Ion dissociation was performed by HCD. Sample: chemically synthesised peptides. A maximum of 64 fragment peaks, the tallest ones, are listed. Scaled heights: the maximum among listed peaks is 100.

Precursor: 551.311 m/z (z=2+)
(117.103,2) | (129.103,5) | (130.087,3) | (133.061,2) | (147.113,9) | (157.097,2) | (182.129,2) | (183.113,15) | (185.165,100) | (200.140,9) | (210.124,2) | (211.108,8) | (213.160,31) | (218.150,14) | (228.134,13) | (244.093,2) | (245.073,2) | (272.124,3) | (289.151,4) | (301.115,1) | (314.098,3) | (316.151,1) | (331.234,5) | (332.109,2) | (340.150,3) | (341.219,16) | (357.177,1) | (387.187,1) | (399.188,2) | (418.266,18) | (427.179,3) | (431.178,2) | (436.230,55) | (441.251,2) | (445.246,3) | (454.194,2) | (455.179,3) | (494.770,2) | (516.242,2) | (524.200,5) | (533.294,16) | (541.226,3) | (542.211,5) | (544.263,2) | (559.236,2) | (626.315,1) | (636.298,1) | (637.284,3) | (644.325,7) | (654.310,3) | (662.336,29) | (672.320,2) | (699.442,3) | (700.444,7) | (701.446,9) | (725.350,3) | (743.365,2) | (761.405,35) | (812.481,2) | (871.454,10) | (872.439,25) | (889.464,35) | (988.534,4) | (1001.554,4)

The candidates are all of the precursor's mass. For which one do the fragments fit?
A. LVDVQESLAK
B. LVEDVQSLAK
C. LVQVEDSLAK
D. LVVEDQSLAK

Option C: LVQVEDSLAK. Matched b and y ion counts: 8 for A, 8 for B, 12 for C and 8 for D.

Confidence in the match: 99%
Ions assigned:
185.165	a2
436.230	y8-H2O²⁺
761.405	y7
889.464	y8
213.160	b2
662.336	y6
872.439	y8-NH3
418.266	y4
533.294	y5
341.219	b3
218.150	y2
228.134	internal-VQ
871.454	y8-H2O
147.113	y1
200.140	y2-H2O
644.325	y6-H2O
331.234	y3
129.103	y1-H2O
988.534	y9
130.087	y1-NH3
314.098	internal-EDS-H2O
332.109	internal-EDS
431.178	internal-VEDS
494.770	y9²⁺
357.177	internal-QVE
316.151	internal-DSL
387.187	internal-DSLA